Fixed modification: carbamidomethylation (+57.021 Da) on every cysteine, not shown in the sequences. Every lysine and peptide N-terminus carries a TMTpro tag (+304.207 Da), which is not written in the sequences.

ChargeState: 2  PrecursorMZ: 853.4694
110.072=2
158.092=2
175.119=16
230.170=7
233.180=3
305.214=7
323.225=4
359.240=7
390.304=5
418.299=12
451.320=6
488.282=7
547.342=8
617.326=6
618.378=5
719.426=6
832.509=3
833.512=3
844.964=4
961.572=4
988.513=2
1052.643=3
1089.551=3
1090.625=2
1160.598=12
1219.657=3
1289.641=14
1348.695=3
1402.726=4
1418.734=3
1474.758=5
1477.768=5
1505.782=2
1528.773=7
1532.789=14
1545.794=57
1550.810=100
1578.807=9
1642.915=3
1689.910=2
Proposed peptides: {"LEATLQEEEAIR": "firm, 99%"}
Modifications: only the fixed ones; Intensity explained: 24%; Cleavages seen: 10 of 11; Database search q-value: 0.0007; Organism: Python bivittatus; Observed mass: 1704.924 Da
Peaks accounted for:
110.072=2 (unassigned)
158.092=2 (y(1)-NH3)
175.119=16 (y(1))
230.170=7 (unassigned)
233.180=3 (unassigned)
305.214=7 (intact tag)
323.225=4 (unassigned)
359.240=7 (y(3))
390.304=5 (a(1))
418.299=12 (b(1))
451.320=6 (unassigned)
488.282=7 (y(4))
547.342=8 (b(2))
617.326=6 (y(5))
618.378=5 (b(3))
719.426=6 (b(4))
832.509=3 (b(5))
833.512=3 (b(5) iso1)
844.964=4 (unassigned)
961.572=4 (unassigned)
988.513=2 (unassigned)
1052.643=3 (unassigned)
1089.551=3 (unassigned)
1090.625=2 (unassigned)
1160.598=12 (unassigned)
1219.657=3 (unassigned)
1289.641=14 (unassigned)
1348.695=3 (unassigned)
1402.726=4 (unassigned)
1418.734=3 (b(10))
1474.758=5 (unassigned)
1477.768=5 (unassigned)
1505.782=2 (unassigned)
1528.773=7 (unassigned)
1532.789=14 (unassigned)
1545.794=57 (unassigned)
1550.810=100 (unassigned)
1578.807=9 (unassigned)
1642.915=3 (unassigned)
1689.910=2 (unassigned)

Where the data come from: Biological source: Python bivittatus. Conditions of this sample: material: heart ventricle tissue; mixed: pooled feeding timepoints (TMT multiplex). Digestion protease: trypsin. Instrument used: Q Exactive HF-X. Multiply charged fragments may be listed at their singly charged m/z, since the data were charge-deconvoluted.